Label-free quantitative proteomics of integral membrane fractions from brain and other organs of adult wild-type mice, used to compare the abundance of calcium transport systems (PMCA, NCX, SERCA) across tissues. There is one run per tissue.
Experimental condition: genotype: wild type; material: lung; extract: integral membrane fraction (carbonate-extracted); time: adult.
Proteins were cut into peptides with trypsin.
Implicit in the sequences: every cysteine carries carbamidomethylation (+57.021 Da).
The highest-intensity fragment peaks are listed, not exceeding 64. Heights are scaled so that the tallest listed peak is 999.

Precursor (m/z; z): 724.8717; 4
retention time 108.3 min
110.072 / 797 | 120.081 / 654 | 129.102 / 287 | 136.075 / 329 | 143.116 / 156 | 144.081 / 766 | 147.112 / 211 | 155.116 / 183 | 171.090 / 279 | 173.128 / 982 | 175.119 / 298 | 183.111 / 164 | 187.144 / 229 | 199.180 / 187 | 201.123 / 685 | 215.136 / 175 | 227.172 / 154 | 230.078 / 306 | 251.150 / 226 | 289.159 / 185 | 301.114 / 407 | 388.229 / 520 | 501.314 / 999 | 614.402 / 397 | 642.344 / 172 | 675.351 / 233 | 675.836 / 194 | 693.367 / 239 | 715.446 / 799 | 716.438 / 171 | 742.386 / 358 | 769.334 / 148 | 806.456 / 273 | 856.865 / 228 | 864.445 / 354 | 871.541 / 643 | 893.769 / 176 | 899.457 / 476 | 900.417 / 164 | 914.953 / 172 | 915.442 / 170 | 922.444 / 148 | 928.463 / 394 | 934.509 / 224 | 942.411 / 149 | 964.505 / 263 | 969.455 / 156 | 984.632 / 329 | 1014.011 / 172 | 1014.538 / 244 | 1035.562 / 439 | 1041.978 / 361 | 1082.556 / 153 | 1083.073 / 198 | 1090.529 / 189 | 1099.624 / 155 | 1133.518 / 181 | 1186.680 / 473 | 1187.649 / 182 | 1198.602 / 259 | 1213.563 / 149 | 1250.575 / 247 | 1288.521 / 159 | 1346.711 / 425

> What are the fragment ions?
y(1) +R: 175.119
y(2) +N: 289.159
y(3) +V: 388.229
y(4) +L: 501.314
y(5) +I: 614.402
y(6) +T: 715.446
y(8) +GV: 871.541
y(9) +L: 984.632
y(11) +SD: 1186.680
y(12) +C: 1346.711
y(13) 2+ +H: 742.386
y(15) 2+ +PF: 864.445
y(17) 2+ +VT: 964.505
y(19) 2+ +HV: 1082.556
y(25) 3+: 899.457
y(26) 3+ +S: 928.463
b(2) +LS: 201.123
b(10): 969.455
b(20) 2+: 1041.978
b(2)-H2O: 183.111
a(2): 173.128
immonium H: 110.072
immonium F: 120.081

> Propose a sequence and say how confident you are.
LSSTESGAHVVTPFHCSDLGVTILVNR
Match probability: 99%

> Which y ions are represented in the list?
y1, y2, y3, y4, y5, y6, y8, y9, y11, y12, y13, y15, y17, y19, y25 and y26.

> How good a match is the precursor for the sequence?
Against the calculated m/z of 724.8710, the error is +1.0 ppm.